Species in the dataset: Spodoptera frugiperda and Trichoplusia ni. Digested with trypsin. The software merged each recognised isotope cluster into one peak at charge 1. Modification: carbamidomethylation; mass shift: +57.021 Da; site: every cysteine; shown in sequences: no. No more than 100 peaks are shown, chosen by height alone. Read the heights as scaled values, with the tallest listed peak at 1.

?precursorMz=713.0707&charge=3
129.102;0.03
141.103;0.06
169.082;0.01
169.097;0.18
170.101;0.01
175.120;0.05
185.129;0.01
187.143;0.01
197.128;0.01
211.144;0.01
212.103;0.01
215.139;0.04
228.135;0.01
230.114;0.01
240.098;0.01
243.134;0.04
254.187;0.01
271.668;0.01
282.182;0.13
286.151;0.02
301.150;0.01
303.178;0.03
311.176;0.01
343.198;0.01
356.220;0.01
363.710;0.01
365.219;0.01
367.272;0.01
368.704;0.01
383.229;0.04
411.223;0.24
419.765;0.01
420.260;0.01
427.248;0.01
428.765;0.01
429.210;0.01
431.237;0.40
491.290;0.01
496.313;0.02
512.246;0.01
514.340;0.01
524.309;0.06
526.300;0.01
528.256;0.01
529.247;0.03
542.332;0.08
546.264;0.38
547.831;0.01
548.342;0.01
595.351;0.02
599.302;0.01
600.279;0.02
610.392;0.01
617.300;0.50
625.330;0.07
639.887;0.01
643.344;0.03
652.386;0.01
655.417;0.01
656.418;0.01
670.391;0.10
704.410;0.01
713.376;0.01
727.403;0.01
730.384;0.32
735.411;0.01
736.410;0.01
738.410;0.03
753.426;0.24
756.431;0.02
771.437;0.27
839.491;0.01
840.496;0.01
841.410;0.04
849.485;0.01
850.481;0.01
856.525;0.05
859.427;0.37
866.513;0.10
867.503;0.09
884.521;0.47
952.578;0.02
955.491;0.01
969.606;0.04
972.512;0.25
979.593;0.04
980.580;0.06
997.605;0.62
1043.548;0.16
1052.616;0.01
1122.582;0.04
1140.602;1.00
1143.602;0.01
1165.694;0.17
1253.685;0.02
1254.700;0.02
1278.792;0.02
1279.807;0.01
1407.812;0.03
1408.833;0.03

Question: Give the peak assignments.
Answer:
  141.103 int PA-28
  169.097 int PA
  170.101 int PA isotope
  175.120 y1
  185.129 int AL
  187.143 int TI-28
  197.128 int TI-18
  211.144 int IP
  212.103 int QT-18
  215.139 int TI
  228.135 int VQ
  230.114 int QT
  243.134 int LE
  271.668 b5(2+)
  282.182 int IPA
  286.151 y2-17
  301.150 int SNV
  303.178 y2
  343.198 int QTI
  356.220 int LEL
  411.223 int PALE
  429.210 int SNVQ
  431.237 y3
  524.309 int PALEL
  528.256 y4-18
  542.332 b5
  546.264 y4
  547.831 b10(2+)
  600.279 y5-17
  617.300 y5
  639.887 b12(2+)
  670.391 b6
  704.410 b13(2+)
  730.384 y6
  753.426 b7-18
  771.437 b7
  841.410 y7-18
  856.525 a8
  859.427 y7
  866.513 b8-18
  884.521 b8
  955.491 y8-17
  969.606 a9
  972.512 y8
  979.593 b9-18
  980.580 b9-17
  997.605 b9
  1043.548 y9
  1122.582 y10-18
  1140.602 y10
  1165.694 b11
  1253.685 y11
  1407.812 b13

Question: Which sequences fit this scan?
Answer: KISNVQTIIPALELAN(deam)QQR, probability 98%

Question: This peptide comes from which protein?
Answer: Heat shock protein 60 (Hsp60, A0A2H1WYZ7, Spodoptera frugiperda), residues 248 to 266 (other genes whose proteins hold it: 1).